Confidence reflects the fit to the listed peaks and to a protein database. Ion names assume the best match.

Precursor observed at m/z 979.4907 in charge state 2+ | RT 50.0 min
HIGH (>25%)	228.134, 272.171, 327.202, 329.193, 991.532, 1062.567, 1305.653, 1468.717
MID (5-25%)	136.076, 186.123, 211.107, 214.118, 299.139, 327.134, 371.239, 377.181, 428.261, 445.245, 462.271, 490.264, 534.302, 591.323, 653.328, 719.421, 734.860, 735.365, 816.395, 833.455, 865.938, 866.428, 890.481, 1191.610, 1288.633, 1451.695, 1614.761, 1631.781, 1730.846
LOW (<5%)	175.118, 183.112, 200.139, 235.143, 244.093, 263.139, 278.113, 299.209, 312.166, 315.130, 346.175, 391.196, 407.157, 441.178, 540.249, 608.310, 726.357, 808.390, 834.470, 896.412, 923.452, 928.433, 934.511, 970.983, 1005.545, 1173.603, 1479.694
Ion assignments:
y1	175.118
y2	272.171
y3	371.239
y4	534.302
y5	719.421
y6	833.455
y7	890.481
y8	991.532
y9	1062.567
y10	1191.610
y11	1305.653
y12	1468.717
y12++	734.860
y13	1631.781
y13++	816.395
y14	1730.846
b2	228.134
b3	327.202
b4	490.264
b5	653.328
b7	896.412
y10-H2O	1173.603
y11-NH3	1288.633
y12-NH3	1451.695
y13-NH3	1614.761
b2-NH3	211.107
a2	200.139
a3	299.209
a4	462.271
precursor-NH3++	970.983
internal NV-CO	186.123
internal NV	214.118
internal VY-CO	235.143
internal NE	244.093
internal VY	263.139
internal YN	278.113
internal YY-CO	299.139
internal NEA	315.130
internal YY	327.134
internal NVY	377.181
internal YNE	407.157
internal YYN	441.178
Imm-Y	136.076
y12++ isotope	735.365
Best candidate: INVYYNEATGNK[Carbamidomethyl]YVPR
ID confidence: low
Competing matches: nothing close
Precursor neutral mass: 1956.967 Da

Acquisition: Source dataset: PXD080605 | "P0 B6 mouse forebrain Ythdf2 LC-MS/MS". The sample comes from Mus musculus. The sample: strain: C57BL/6; material: forebrain; time: postnatal day 0; genotype: wild type; treatment: Ythdf2 antibody pull-down; extract: co-immunoprecipitation, in-gel digest. Digestion protease: trypsin. MS instrument: Q Exactive Plus | fragmentation: HCD.